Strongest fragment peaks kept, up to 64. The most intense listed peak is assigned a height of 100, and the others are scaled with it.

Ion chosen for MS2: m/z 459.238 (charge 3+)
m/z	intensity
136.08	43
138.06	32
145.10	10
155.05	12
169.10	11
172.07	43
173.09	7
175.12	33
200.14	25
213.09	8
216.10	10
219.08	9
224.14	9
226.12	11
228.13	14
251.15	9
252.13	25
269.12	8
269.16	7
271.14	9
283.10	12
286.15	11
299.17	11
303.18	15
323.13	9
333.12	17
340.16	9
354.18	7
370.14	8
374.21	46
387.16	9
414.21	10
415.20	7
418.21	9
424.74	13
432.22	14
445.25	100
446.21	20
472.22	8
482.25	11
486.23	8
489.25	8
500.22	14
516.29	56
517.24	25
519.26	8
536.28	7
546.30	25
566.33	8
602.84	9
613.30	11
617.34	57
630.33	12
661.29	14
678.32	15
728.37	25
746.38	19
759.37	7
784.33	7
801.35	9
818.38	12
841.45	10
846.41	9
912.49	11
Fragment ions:
m/z 175.12: y1 +R
m/z 303.18: y2 +Q
m/z 374.21: y3 +A
m/z 445.25: y4 +A
m/z 516.29: y5 +A
m/z 617.34: y6 +T
m/z 746.38: y7 +E
m/z 219.08: b2 +AM(ox)
m/z 333.12: b3 +N
m/z 446.21: b4 +L
m/z 517.24: b5 +A
m/z 630.33: b6 +L
m/z 759.37: b7 +E
m/z 286.15: y2-NH3
m/z 728.37: y7-H2O
m/z 841.45: y8-H2O
m/z 912.49: y9-H2O
m/z 269.12: b3-CH4SO
m/z 500.22: b5-NH3
m/z 566.33: b6-CH4SO
m/z 613.30: b6-NH3
m/z 418.21: a4
m/z 489.25: a5
m/z 145.10: int(TA-CO)
m/z 173.09: int(TA)
m/z 200.14: int(NL-CO)
m/z 228.13: int(NL)
m/z 271.14: int(AAQ)
m/z 299.17: int(NLA)
Sequences that fit:
* AM(ox)NLALETAAAQR (almost certain)
Calculated monoisotopic mass: 1374.6925 Da
Matched intensity: 57%
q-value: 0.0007
Species: Mus musculus

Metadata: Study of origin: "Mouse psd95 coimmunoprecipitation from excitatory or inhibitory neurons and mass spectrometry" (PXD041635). Taxonomy: Mus musculus. Sample details: genotype: PSD95-GFP knock-in, Cre in vGAT inhibitory neurons; neuron type: inhibitory; extract: GFP nanobody pull-down of PSD95 complexes. Proteins were proteolysed with trypsin. Measured on LTQ (HCD).